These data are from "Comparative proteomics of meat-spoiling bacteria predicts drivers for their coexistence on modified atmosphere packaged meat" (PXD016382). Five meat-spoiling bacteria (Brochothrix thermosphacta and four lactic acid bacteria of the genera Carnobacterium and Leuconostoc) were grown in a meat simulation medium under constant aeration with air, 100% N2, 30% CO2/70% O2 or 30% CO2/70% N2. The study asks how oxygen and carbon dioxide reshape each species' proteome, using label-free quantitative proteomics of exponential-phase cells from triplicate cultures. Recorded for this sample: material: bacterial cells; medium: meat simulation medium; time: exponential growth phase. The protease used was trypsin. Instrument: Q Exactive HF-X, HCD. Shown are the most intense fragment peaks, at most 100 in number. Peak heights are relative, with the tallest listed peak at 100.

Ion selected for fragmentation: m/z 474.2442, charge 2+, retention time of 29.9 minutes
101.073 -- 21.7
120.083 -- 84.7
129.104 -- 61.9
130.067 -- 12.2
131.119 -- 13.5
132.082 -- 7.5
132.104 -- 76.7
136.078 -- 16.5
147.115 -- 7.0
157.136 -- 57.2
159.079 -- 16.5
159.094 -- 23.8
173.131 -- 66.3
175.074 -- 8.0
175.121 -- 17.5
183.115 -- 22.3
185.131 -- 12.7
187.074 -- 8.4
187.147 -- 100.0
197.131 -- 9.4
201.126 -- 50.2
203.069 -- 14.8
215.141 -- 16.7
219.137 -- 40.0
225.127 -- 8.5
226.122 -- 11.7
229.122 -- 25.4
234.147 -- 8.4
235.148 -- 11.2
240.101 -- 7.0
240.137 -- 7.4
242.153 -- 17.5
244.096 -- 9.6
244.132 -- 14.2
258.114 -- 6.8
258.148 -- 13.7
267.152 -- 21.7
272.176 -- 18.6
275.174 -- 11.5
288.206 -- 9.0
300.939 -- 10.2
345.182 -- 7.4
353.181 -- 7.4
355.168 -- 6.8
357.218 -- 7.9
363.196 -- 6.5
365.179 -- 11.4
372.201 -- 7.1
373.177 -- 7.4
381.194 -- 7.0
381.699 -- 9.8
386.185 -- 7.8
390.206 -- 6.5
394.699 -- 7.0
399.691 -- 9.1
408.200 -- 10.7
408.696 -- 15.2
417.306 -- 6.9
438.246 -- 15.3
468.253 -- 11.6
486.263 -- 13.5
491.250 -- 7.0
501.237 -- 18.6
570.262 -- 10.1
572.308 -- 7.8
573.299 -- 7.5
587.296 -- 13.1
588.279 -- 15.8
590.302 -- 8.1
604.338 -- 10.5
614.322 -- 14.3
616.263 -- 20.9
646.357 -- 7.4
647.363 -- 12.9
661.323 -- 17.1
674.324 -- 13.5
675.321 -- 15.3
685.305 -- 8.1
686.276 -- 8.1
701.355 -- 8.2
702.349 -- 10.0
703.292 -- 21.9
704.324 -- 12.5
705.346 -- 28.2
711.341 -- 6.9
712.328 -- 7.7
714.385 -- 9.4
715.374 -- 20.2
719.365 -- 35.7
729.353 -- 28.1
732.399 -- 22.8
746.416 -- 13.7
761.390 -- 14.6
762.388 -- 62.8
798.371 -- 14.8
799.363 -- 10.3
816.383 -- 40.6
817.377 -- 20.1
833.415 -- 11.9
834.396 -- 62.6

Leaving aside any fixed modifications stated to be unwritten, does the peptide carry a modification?
No.

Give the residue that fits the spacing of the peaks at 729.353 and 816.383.
The gap amounts to 87.030; the matching residue is serine (S) at residue mass 87.032.

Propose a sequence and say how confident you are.
LDKEQDSI
Est. probability: 0.99

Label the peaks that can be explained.
101.073: immonium Q, 132.104: y1, 201.126: a2, 219.137: y2, 229.122: b2, 355.168: DKE-H2O internal, 357.218: b3, 365.179: b6²⁺, 373.177: DKE internal, 399.691: b7-H2O²⁺, 408.696: b7²⁺, 468.253: b4-H2O, 486.263: b4, 501.237: DKEQ internal, 614.322: b5, 701.355: y6-H2O, 711.341: b6-H2O, 712.328: b6-NH3, 719.365: y6, 729.353: b6, 798.371: b7-H2O, 799.363: b7-NH3, 816.383: b7, 817.377: y7-NH3, 834.396: y7

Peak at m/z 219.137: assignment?
The ion observed at m/z 219.137 is y2. It represents the last 2 residues (SI), charge 1+.

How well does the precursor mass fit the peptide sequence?
The expected m/z is 474.2376, making the error +13.8 ppm.